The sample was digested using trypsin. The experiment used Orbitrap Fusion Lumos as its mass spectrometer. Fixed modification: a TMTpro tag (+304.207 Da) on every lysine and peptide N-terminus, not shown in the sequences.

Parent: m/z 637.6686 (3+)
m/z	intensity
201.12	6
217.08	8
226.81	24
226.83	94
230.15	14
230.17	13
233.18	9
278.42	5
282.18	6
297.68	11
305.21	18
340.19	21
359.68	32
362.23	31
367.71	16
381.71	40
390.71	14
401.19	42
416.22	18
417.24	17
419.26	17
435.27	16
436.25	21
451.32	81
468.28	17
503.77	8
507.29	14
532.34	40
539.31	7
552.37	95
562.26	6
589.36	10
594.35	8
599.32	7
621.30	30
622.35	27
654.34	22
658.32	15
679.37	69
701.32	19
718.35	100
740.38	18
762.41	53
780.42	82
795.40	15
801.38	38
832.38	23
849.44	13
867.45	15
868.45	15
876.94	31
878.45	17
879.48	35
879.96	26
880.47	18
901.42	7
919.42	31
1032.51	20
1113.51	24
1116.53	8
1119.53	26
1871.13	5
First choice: GPYGTVLSNPPYGER
Confidence in the match: 0.65
Could also be: GPYGTVISNPPYGER (confidence 0.35)
These differ only by I and L, which have the same mass.
Neutral mass: 1909.984 Da
Matched peaks for the first candidate:
* 305.21 = intact tag
* 359.68 = y6 2+
* 362.23 = b1
* 594.35 = a3
* 621.30 = y5
* 622.35 = b3
* 679.37 = b4
* 701.32 = y6-NH3
* 718.35 = y6
* 762.41 = b5-H2O
* 780.42 = b5
* 832.38 = y7
* 879.48 = b6
* 901.42 = y8-H2O
* 919.42 = y8
* 1032.51 = y9